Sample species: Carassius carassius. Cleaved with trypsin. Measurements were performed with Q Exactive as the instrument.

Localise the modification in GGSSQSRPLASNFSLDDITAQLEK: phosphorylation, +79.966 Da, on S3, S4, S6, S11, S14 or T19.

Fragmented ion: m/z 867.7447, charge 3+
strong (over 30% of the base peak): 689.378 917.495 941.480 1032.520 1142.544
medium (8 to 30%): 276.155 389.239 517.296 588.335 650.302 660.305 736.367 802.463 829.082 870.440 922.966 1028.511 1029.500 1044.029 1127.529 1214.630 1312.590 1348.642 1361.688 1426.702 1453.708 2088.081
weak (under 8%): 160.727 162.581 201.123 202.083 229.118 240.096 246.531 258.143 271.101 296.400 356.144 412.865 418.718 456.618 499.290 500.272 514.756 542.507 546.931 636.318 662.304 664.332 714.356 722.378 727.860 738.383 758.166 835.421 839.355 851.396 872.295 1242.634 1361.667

The site of modification is S14; the peptide is GGSSQSRPLASNFS[Phospho]LDDITAQLEK. b11 at 1028.511, b12 at 1142.544 and y11 at 1312.590: consistent with S14, not with S11. The modification must be on S14, not on T19, to fit y6 at 689.378, y8 at 917.495 and y9 at 1032.520. It is S14, and not S6, that fits b7 at 660.305, b10 at 941.480 and b12 at 1142.544.

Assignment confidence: confident, 99%
Ion assignments: 201.123 internal-LD-CO; 202.083 b3; 229.118 internal-LD; 258.143 y2-H2O; 271.101 b4-H2O; 276.155 y2; 389.239 y3; 499.290 y4-H2O; 500.272 y4-NH3; 514.756 b11++; 517.296 y4; 588.335 y5; 636.318 b13-H2O++; 660.305 b7; 689.378 y6; 736.367 b15-H3PO4++; 802.463 y7; 851.396 b17-H3PO4++; 870.440 b9; 917.495 y8; 941.480 b10; 1028.511 b11; 1032.520 y9; 1044.029 y19-H3PO4++; 1142.544 b12; 1214.630 y11-H3PO4; 1312.590 y11; 1361.688 y12-H3PO4